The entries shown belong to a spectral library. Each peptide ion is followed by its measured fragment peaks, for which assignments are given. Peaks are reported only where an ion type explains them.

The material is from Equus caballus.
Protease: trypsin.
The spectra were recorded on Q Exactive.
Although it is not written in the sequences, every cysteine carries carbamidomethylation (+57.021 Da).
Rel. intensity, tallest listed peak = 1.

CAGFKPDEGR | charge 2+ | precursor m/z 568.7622
BEGIN PEAKS
701.355,0.255 "y6"
573.263,0.850 "y5"
361.183,0.466 "y3"
289.096,0.596 "b3"
232.141,0.329 "y2"
232.075,0.442 "b2"
204.080,0.595 "a2"
175.119,1.000 "y1"
133.043,0.331 "a1"
END PEAKS
Confidence: 0.99